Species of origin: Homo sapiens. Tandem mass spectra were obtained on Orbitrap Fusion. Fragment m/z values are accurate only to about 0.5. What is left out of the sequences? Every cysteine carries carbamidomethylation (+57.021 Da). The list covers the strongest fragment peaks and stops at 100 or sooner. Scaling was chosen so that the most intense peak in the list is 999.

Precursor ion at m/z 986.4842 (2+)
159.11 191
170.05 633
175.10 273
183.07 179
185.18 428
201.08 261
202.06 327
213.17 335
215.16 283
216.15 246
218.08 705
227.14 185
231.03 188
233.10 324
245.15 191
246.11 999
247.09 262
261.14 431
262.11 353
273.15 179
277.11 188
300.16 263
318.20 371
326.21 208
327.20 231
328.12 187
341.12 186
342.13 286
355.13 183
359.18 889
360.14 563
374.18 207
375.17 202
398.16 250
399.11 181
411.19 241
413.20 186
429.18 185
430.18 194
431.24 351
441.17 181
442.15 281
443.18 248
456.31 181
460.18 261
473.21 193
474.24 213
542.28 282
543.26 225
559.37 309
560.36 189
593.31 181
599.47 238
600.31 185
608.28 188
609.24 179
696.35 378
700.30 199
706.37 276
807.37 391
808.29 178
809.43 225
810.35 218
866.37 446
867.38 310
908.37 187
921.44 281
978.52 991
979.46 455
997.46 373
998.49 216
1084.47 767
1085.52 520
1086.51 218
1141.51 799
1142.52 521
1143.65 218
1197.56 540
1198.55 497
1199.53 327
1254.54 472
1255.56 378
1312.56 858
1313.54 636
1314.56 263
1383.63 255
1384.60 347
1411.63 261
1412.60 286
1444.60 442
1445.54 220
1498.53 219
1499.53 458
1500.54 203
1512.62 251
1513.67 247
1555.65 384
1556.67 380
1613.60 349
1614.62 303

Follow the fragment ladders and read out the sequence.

With a charge of 2+, the precursor at m/z 986.4842 amounts to 1970.954 Da as a neutral molecule.

y series read C-terminus first; origin at water plus a proton (19.018):
y2 318.20: +299.18 = perhaps L/I + W (order unknown)
y3 431.24: +113.04 = L/I
y4 559.37: +128.13 = K/Q
y5 706.37: +147.00 = F
y6 807.37: +101.00 = T
y7 921.44: +114.07 = N
y8 978.52: +57.08 = G
y9 1141.51: +162.99 = Y
y10 1254.54: +113.03 = L/I
y11 1383.63: +129.09 = E
y12 1512.62: +128.99 = E
y13 1613.60: +100.98 = T
Beyond the last y ion, up to the whole peptide (MH+): 358.36 = a gap that this step does not resolve

b series, read from the N-terminus, starting from a proton (1.007):
b2 246.11: +245.10 = perhaps M + N (order unknown)
b3 359.18: +113.07 = L/I
b4 460.18: +101.00 = T

Result: (245.10 Da)LTEELYGNTF(K/Q)L(299.18 Da), incomplete where a mass is shown. Leu and Ile weigh the same, so both are written L.

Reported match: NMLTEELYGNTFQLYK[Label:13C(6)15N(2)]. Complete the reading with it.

245.10 Da is NM, whose residues add up to 245.083.
299.18 Da is YK[Label:13C(6)15N(2)], whose residues add up to 299.172.
Whole peptide: calculated 1970.954 Da, measured 1970.954.

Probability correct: 99%
Interpreted peaks: 246.11 [b(2)], 978.52 [y(8)], 359.18 [b(3)], 1141.51 [y(9)], 218.08 [a(2)], 1142.52 [y(9) 13C], 1254.54 [y(10)], 979.46 [y(8) 13C], 807.37 [y(6)], 1255.56 [y(10) 13C], 318.20 [y(2)], 431.24 [y(3)], 1613.60 [y(13)], 559.37 [y(4)], 1614.62 [y(13) 13C], 342.13 [b(3)-NH3], 542.28 [y(4)-NH3], 442.15 [b(4)-H2O], 921.44 [y(7)], 706.37 [y(5)], 300.16 [y(2)-H2O], 460.18 [b(4)], 1383.63 [y(11)], 1512.62 [y(12)], 1513.67 [y(12) 13C], 700.30 [b(6)-H2O], 341.12 [b(3)-H2O], 413.20 [y(3)-H2O], 808.29 [y(6) 13C]